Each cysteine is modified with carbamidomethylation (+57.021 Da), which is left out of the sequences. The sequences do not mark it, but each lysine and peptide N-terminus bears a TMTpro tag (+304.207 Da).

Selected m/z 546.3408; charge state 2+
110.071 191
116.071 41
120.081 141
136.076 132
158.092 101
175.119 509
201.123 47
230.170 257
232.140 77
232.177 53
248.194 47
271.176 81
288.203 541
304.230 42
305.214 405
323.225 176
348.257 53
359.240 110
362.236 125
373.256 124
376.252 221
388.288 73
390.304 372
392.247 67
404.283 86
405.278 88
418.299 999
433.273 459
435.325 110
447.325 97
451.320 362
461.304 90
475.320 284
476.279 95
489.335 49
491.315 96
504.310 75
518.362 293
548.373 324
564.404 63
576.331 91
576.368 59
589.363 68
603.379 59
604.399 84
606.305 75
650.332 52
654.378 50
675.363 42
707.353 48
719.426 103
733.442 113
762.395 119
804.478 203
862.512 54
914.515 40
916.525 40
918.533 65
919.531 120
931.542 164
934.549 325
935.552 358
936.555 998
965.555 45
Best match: SVLEAIR - 55%; else SVLEALR - 40%
I/L variants: identical fragment masses.
Neutral mass: 1090.667 Da
What each peak is under the best match: y1 175.119, y2 288.203, y3 359.240, b1 392.247, b2 491.315, b3 604.399, b4 733.442, b5 804.478, y1-NH3 158.092, y2-NH3 271.176, whole tag 305.214

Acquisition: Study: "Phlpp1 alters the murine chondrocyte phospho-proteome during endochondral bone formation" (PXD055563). Sample source (organism): Mus musculus. Sample details: material: chondrocytes; extract: total protein (unenriched); fraction: 07. enzyme=trypsin. These spectra were measured on Orbitrap Fusion Lumos.